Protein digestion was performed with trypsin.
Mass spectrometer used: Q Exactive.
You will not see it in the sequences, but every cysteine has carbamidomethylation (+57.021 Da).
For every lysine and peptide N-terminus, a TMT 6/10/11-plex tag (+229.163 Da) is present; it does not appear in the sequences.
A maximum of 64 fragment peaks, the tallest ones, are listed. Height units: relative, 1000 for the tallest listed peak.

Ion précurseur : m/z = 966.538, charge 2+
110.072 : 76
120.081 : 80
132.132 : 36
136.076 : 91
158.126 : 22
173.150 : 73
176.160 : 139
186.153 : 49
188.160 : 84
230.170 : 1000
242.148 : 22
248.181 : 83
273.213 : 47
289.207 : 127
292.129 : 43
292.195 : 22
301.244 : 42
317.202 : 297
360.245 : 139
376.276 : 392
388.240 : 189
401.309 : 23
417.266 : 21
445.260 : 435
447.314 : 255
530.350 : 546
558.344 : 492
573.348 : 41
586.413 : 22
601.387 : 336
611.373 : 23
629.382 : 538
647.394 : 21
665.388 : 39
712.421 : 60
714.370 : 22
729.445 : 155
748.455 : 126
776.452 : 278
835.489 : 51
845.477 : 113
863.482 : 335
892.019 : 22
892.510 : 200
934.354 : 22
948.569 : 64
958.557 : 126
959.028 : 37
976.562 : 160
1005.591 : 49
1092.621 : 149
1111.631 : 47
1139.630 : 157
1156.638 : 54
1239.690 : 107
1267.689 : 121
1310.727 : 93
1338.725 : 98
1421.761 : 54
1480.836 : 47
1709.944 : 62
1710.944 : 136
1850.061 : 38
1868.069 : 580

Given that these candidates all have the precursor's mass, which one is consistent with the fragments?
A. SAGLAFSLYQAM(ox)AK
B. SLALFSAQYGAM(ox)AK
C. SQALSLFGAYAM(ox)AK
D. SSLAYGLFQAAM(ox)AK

A
Totals of matched b and y ions: 14 for A, 6 for B, 9 for C and 6 for D.

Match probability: 99%
Labelled peaks:
ion	m/z
cleaved tag	230.170
a4	530.350
b5	629.382
b4	558.344
b3	445.260
y1	376.276
a5	601.387
b7	863.482
b1	317.202
b6	776.452
y2	447.314
y6-CH4SO	892.510
b2	388.240
b8	976.562
b9	1139.630
y5-CH4SO	729.445
y8-CH4SO	1092.621
a2	360.245
a1	289.207
a6	748.455
b8-H2O	958.557
b10	1267.689
b7-H2O	845.477
a10	1239.690
b11	1338.725
a11	1310.727
Y immonium	136.076
F immonium	120.081
a8	948.569
b12-CH4SO	1421.761
a7	835.489
y7-CH4SO	1005.591
a9	1111.631
y12-CH4SO	1480.836
internal YQ	292.129
y4	665.388
b5-H2O	611.373
internal AGL	242.148
a3	417.266